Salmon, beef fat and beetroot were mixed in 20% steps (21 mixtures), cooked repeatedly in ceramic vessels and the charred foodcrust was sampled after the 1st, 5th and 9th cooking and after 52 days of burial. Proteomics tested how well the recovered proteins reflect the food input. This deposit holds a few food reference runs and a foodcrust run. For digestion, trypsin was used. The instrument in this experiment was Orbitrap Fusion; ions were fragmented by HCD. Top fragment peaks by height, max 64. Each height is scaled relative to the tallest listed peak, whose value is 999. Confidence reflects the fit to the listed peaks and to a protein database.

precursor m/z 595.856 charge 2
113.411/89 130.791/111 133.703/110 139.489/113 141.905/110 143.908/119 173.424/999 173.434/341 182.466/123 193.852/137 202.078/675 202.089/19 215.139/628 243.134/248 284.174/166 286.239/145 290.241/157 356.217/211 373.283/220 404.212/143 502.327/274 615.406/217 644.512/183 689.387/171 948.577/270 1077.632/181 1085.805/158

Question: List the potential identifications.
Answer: IEGYIIELLK (99%)

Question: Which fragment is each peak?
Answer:
215.14	a2
243.13	b2
356.22	IIE internal
373.28	y3
502.33	y4
615.41	y5
689.39	b6
948.58	y8
1077.63	y9

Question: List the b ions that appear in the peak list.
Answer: b2 and b6.

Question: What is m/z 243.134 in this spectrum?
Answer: Ion: b2. m/z: 243.134. Corresponds to the first 2 residues (IE), charge 1+.